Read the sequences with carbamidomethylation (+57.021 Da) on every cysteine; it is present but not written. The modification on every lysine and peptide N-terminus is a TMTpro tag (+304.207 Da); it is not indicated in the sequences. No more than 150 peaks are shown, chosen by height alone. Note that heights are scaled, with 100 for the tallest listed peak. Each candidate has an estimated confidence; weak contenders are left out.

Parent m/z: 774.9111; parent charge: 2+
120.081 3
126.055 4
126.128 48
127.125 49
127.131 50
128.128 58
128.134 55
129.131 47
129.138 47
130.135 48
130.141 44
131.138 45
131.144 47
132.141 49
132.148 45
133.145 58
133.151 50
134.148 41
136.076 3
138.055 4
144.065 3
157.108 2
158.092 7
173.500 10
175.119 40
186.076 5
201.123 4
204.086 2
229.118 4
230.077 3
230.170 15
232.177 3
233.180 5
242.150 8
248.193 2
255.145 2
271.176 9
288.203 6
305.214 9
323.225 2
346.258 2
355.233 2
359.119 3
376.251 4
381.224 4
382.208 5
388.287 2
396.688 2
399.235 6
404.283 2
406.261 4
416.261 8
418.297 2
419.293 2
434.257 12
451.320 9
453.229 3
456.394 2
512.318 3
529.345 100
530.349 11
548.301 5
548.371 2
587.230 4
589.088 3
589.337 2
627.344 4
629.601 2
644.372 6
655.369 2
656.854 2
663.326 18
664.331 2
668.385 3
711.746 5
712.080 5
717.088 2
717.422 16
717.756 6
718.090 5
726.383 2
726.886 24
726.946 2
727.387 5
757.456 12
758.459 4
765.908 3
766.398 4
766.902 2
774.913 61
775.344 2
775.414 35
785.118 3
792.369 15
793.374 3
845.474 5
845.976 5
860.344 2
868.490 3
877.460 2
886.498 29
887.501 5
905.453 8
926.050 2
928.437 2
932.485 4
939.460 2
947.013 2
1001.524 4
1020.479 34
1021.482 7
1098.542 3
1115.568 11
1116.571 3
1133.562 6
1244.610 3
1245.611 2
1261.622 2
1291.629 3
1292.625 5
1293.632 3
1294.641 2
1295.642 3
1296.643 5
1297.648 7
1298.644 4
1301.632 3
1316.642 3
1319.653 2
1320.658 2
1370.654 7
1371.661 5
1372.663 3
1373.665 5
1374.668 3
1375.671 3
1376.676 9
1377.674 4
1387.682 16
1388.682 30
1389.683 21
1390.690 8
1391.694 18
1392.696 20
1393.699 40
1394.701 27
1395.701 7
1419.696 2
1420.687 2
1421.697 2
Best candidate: ENDELDIQLR
Match confidence: 0.99
Modifications: only the fixed ones
Elemental formula: C59[13C]7H110N16[15N]2O24
Calculated monoisotopic mass: 1547.8116 Da
Share of listed intensity explained: 72%
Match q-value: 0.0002
Species: Rattus norvegicus
Measured neutral mass: 1547.808 Da
Order taken from the database: none
Labelled peaks:
175.119	y(1)
288.203	y(2)
416.261	y(3)
529.345	y(4)
644.372	y(5)
757.456	y(6)
886.498	y(7)
1001.524	y(8)
1115.568	y(9)
434.257	b(1)
548.301	b(2)
663.326	b(3)
792.369	b(4)
905.453	b(5)
1020.479	b(6)
1133.562	b(7)
1261.622	b(8)
157.108	y(1)-H2O
158.092	y(1)-NH3
271.176	y(2)-NH3
399.235	y(3)-NH3
512.318	y(4)-NH3
627.344	y(5)-NH3
868.490	y(7)-H2O
1098.542	y(9)-NH3
406.261	a(1)
877.460	a(5)
765.908	p-H2O²⁺
766.398	p-NH3²⁺
774.913	p²⁺
201.123	internal LD-CO
229.118	internal LD
230.077	internal ND
242.150	internal IQ
355.233	internal IQL
359.119	internal NDE
305.214	intact tag
126.128	reporter ion
127.125	reporter ion
127.131	reporter ion
128.128	reporter ion
128.134	reporter ion
129.131	reporter ion
129.138	reporter ion
130.135	reporter ion
130.141	reporter ion
131.138	reporter ion
131.144	reporter ion
132.141	reporter ion
132.148	reporter ion
133.145	reporter ion
133.151	reporter ion
134.148	reporter ion
530.349	y(4) iso1
664.331	b(3) iso1
758.459	y(6) iso1
766.902	p-NH3²⁺ iso1
775.414	p²⁺ iso1
793.374	b(4) iso1
887.501	y(7) iso1
1021.482	b(6) iso1
1116.571	y(9) iso1

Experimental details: Source species: Rattus norvegicus. Sample details: material: whole brain. Peptides were produced with trypsin as the protease. Precursors were fragmented using HCD; instrument: Orbitrap Fusion.